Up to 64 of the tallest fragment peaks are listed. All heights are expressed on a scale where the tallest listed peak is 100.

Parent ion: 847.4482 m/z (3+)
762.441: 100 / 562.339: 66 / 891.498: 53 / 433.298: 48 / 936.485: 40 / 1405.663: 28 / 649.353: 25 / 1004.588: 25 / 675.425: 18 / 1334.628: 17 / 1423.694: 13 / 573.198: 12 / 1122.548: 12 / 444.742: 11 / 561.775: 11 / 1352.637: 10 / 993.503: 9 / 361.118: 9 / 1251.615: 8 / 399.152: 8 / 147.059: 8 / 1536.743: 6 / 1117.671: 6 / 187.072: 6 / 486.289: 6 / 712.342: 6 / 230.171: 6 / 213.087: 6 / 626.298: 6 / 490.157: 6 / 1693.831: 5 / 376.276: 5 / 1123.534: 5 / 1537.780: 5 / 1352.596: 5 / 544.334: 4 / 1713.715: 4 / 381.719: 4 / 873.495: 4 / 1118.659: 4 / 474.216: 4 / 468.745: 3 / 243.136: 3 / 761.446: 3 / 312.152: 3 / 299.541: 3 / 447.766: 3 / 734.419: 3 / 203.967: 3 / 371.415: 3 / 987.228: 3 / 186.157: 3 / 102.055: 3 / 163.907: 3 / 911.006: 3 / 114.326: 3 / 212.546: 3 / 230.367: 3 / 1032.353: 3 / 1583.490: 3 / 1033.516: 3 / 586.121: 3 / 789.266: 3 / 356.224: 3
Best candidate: (+229.16)-GAGAYIC(+71.04)GEETALIESIEGK(+229.16) (confidence 99%)
Modifications: a TMT 6/10/11-plex tag on the N-terminus, propionamide on C7 and a TMT 6/10/11-plex tag on K20
Molecular formula: C105[13C]8H184N24[15N]2O37S
Explained intensity: 72%
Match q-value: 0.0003
From protein: NADH dehydrogenase [ubiquinone] flavoprotein 1, mitochondrial (Ndufv1, Q91YT0)
Protein's organism: Mus musculus
Measured neutral mass: 2539.323 Da
Matched peaks:
b6	762.441
y3	562.339
y6	891.498
y2	433.298
b7	936.485
b12-H2O	1405.663
b5	649.353
y7	1004.588
y4	675.425
b11-H2O	1334.628
b9	1122.548
b11	1352.637
b8	993.503
C(+71.04)GE internal	361.118
y8	1117.671
GE internal	187.072
b4	486.289
intact tag	230.171
y1	376.276
y3-H2O	544.334
y6-H2O	873.495
IE internal	243.136
immonium E	102.055

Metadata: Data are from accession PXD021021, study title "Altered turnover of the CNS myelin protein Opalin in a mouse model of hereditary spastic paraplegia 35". Origin (species): Mus musculus. Sample conditions: material: brain myelin; mixed conditions: wild type and FA2H knockout at 6, 13 and 17 months. The digesting enzyme was trypsin. Which instrument? LTQ Orbitrap Velos. Where isotope peaks gave a fragment's charge, it was converted to its singly charged m/z.